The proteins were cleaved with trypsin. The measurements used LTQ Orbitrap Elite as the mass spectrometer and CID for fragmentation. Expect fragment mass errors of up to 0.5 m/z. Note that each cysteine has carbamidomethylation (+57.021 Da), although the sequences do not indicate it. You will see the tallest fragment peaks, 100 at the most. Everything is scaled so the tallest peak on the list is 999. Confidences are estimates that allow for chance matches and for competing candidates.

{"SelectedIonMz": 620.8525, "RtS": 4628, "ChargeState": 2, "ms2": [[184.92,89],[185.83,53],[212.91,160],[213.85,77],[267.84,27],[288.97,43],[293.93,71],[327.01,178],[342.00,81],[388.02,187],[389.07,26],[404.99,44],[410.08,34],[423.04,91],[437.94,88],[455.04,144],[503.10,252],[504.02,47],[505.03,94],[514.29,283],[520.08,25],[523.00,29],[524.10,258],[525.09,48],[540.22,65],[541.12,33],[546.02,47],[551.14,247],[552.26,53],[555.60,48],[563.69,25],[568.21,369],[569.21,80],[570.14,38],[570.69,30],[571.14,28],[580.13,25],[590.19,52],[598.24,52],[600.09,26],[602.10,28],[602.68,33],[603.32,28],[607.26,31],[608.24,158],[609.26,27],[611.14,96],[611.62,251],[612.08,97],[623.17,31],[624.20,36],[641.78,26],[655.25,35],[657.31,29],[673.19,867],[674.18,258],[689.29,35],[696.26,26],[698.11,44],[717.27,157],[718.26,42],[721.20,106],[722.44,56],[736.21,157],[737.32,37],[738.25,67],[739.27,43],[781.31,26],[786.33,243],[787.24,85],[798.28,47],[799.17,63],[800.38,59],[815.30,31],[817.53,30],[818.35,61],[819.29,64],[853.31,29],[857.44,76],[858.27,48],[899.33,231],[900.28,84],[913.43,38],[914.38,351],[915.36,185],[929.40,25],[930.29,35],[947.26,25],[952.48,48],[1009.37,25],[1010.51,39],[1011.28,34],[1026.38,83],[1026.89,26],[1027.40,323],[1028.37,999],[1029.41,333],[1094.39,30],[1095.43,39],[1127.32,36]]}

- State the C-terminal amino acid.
  Arginine [R].

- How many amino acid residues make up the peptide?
  12 residues in total.

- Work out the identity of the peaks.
  288.97 (y2); 388.02 (y3); 503.10 (y4); 673.19 (y6); 786.33 (y7); 914.38 (y9); 1027.40 (y10); 514.29 (y10^2+); 327.01 (b3); 455.04 (b5); 568.21 (b6); 738.25 (b8); 853.31 (b9); 952.48 (b10); 598.24 (y5-H2O); 655.25 (y6-H2O); 437.94 (b5-NH3); 551.14 (b6-NH3); 607.26 (b7-H2O); 608.24 (b7-NH3); 721.20 (b8-NH3); 540.22 (a6); 611.62 (precursor-H2O^2+); 389.07 (y3 M+1); 504.02 (y4 M+1); 552.26 (b6-NH3 M+1); 569.21 (b6 M+1); 609.26 (b7-NH3 M+1); 674.18 (y6 M+1); 787.24 (y7 M+1); 915.36 (y9 M+1)

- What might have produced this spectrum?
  {"NVLGALGLDVNR": "confident"}

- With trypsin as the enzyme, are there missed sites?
  None were missed.

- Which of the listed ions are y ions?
  y2, y3, y4, y6, y7, y9 and y10.

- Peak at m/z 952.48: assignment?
  You are looking at b10 at m/z 952.48, which corresponds to the first 10 residues (NVLGALGLDV), charge 1+.

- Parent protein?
  Pseudouridine synthase (EHI47_22070, A0A444HU38, Rhizobium leguminosarum), residues 241 to 252; the same sequence is also encoded elsewhere (other genes: 17).